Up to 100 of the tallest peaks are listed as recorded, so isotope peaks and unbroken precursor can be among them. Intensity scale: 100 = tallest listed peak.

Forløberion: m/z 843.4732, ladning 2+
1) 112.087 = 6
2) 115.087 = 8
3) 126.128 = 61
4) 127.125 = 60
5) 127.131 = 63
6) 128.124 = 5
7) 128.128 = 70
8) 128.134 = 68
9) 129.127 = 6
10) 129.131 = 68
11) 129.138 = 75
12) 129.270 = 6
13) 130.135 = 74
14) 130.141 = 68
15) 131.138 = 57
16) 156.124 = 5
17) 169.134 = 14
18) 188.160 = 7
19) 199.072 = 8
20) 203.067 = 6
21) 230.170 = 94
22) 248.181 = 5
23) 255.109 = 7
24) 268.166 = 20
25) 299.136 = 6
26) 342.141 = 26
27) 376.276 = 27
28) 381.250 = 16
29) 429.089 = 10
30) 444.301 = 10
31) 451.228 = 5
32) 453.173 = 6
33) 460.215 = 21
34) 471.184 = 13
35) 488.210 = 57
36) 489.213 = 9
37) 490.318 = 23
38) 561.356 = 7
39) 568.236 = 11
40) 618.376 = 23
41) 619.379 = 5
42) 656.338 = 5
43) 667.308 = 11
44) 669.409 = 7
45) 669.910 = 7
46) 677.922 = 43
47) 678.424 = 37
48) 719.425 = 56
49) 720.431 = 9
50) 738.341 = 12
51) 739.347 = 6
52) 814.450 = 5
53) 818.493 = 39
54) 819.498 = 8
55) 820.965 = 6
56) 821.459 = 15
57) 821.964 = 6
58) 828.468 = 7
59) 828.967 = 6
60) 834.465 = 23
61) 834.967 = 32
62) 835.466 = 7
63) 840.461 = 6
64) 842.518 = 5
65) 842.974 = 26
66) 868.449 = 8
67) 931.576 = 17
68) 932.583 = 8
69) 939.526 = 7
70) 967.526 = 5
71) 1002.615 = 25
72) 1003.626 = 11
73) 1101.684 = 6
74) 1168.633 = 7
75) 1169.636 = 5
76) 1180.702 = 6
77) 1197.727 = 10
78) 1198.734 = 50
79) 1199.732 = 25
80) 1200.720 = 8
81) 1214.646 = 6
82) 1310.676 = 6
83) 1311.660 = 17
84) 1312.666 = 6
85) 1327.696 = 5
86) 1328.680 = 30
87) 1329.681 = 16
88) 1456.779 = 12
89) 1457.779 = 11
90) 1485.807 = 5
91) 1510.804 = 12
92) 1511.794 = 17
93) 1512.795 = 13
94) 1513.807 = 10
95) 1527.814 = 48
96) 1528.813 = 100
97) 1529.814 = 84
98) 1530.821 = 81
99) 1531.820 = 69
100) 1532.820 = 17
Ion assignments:
- 112.087: imm. R-NH3
- 126.128: reporter
- 127.125: reporter
- 127.131: reporter
- 128.124: reporter
- 128.128: reporter
- 128.134: reporter
- 129.127: reporter
- 129.131: reporter
- 129.138: reporter
- 130.135: reporter
- 130.141: reporter
- 131.138: reporter
- 199.072: b(2)-H2O
- 203.067: internal SD
- 230.170: intact tag
- 268.166: internal PVA
- 376.276: y(1)
- 381.250: internal PVAL
- 460.215: a(4)
- 471.184: b(4)-NH3
- 488.210: b(4)
- 489.213: b(4) isotope
- 490.318: y(2)
- 561.356: y(3)
- 568.236: b(5)-NH3
- 618.376: y(4)
- 619.379: y(4) isotope
- 667.308: b(6)-NH3
- 669.409: y(11)-NH3++
- 669.910: y(11)-NH3++ isotope
- 677.922: y(11)++
- 678.424: y(11)++ isotope
- 719.425: y(5)
- 720.431: y(5) isotope
- 738.341: b(7)-NH3
- 739.347: b(7)-NH3 isotope
- 818.493: y(6)
- 819.498: y(6) isotope
- 834.465: p-H2O++
- 834.967: p-NH3++
- 835.466: p-NH3++ isotope
- 840.461: a(8)
- 868.449: b(8)
- 931.576: y(7)
- 932.583: y(7) isotope
- 939.526: a(9)
- 967.526: b(9)
- 1002.615: y(8)
- 1003.626: y(8) isotope
- 1101.684: y(9)
- 1198.734: y(10)
- 1199.732: y(10) isotope
- 1310.676: b(13)
Top candidate: [+42.0106]-SSDRPVALVTGANK[+229.1629] (almost certain, 99%)
Calculated monoisotopic mass: 1684.9311 Da
Precursor error: +0.4 ppm
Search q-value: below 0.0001
Neutral mass: 1684.932 Da

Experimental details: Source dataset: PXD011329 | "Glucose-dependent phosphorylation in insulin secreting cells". The sample under study is from Rattus norvegicus. Sample details: strain: INS-1E; material: cell lysate; medium: Krebs-Ringer bicarbonate HEPES buffer; multiplexed conditions: high glucose 16.7 mM and low glucose 2.5 mM at 5, 30 and 60 min. Proteins were subjected to digestion with trypsin. Instrument | LTQ Orbitrap Elite.